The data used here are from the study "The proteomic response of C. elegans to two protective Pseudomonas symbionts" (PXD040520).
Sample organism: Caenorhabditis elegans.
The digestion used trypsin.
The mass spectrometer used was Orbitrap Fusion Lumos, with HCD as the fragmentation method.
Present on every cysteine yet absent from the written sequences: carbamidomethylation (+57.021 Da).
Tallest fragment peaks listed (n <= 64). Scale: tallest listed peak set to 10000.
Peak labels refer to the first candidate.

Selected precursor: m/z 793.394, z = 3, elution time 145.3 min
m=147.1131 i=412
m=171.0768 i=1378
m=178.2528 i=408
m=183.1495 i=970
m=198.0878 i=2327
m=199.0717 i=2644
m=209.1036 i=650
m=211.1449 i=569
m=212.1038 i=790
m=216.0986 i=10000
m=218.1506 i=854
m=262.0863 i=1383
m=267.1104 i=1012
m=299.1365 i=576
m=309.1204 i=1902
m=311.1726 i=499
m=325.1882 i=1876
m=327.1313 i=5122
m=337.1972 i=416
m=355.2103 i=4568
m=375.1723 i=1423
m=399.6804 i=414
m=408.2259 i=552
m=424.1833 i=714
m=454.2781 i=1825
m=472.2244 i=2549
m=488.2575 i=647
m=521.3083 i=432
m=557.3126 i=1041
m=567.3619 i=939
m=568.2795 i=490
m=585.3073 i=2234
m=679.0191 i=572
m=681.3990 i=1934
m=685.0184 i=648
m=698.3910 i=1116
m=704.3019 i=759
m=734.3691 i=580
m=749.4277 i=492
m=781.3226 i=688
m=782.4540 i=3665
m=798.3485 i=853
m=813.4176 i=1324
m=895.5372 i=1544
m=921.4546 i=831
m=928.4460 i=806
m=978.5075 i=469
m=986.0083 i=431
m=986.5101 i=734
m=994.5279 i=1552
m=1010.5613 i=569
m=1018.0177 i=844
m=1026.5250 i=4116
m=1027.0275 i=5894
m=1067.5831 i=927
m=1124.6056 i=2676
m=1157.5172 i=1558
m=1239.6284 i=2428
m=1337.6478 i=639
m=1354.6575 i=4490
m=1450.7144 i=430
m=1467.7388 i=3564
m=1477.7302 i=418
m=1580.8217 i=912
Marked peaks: y1 147.1131, a2 171.0768, PL-CO internal 183.1495, TN-H2O internal 198.0878, b2 199.0717, HA internal 209.1036, PL internal 211.1449, TN internal 216.0986, y2 218.1506, NM[Oxidation] internal 262.0863, a3 299.1365, b3-H2O 309.1204, PLN internal 325.1882, b3 327.1313, y3-H2O 337.1972, y3 355.2103, LNM[Oxidation] internal 375.1723, b4 424.1833, y4 454.2781, PLNM[Oxidation] internal 472.2244, LNM[Oxidation]I internal 488.2575, y5 567.3619, PLNM[Oxidation]I internal 585.3073, y6 681.3990, PLNM[Oxidation]IL internal 698.3910, y14²⁺ 734.3691, b7-NH3 781.3226, y7 782.4540, b7 798.3485, y8 895.5372, y17²⁺ 921.4546, y19-CH4SO²⁺ 994.5279, y9 1010.5613, y19-NH3²⁺ 1018.0177, y19²⁺ 1026.5250, y19²⁺+i 1027.0275, y10 1067.5831, y11 1124.6056, y12 1239.6284, y13-NH3 1337.6478, y13 1354.6575, y14-NH3 1450.7144, y14 1467.7388, y15 1580.8217
Rank 1: [Delta:H(2)C(2)]-DGQPLNM[Oxidation]ILDDGGDLTNLVHAK
Reliability: 85%
Runners-up: another sequence or form (15%)
Monoisotopic mass: 2377.1584 Da; Bond coverage: 19 of 21; Source protein: Adenosylhomocysteinase (ahcy-1, P27604); Measured neutral mass: 2377.160 Da